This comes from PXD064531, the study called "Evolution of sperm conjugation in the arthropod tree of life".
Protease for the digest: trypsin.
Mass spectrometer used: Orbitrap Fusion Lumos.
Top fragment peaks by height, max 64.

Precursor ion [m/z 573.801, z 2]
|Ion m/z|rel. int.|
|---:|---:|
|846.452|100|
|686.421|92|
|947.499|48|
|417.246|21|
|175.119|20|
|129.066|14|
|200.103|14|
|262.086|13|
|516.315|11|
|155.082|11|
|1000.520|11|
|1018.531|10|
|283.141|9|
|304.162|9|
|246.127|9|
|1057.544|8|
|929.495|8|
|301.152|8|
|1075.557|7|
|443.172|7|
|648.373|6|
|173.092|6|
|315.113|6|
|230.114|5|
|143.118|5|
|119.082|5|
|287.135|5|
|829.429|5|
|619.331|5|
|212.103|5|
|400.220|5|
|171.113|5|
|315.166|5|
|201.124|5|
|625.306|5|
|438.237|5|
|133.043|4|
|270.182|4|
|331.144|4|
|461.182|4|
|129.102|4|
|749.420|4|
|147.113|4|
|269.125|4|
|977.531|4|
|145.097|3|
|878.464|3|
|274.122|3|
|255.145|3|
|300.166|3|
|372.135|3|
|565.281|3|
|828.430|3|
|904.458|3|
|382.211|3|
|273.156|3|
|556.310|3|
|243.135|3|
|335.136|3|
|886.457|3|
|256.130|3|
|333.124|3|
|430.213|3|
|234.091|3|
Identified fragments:
| m/z | ion |
|---|---|
| 175.119 | y1 +R |
| 304.162 | y2 +E |
| 417.246 | y3 +I |
| 516.315 | y4 +V |
| 686.421 | y6 +IG |
| 846.452 | y7 +C(cam) |
| 947.499 | y8 +T |
| 1018.531 | y9 +A |
| 1075.557 | y10 +G |
| 129.066 | b2 +AG |
| 200.103 | b3 +A |
| 301.152 | b4 +T |
| 461.182 | b5 +C(cam) |
| 287.135 | y2-NH3 |
| 400.220 | y3-NH3 |
| 556.310 | y5-NH3 |
| 829.429 | y7-NH3 |
| 929.495 | y8-H2O |
| 1000.520 | y9-H2O |
| 1057.544 | y10-H2O |
| 283.141 | b4-H2O |
| 443.172 | b5-H2O |
| 273.156 | a4 |
| 143.118 | int IG-CO |
| 145.097 | int AT-CO |
| 155.082 | int AT-H2O |
| 171.113 | int IG |
| 173.092 | int AT |
| 212.103 | int GAT-H2O |
| 230.114 | int GAT |
| 234.091 | int TC(cam)-CO |
| 243.135 | int IE |
| 246.127 | int C(cam)I-CO |
| 262.086 | int TC(cam) |
| 270.182 | int IGV |
| 274.122 | int C(cam)I |
| 315.113 | int ATC(cam)-H2O |
| 331.144 | int C(cam)IG |
| 333.124 | int ATC(cam) |
| 430.213 | int C(cam)IGV |
| 133.043 | immonium C(cam) |
Candidates, best first:
* AGATC(cam)IGVIER (high, 99%)
PTMs: carbamidomethylation on C5
Molecular formula: C47H83N15O16S
Share of listed intensity explained: 86%
Backbone bonds with an ion: 9 of 10
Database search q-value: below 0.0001
Observed mass: 1145.587 Da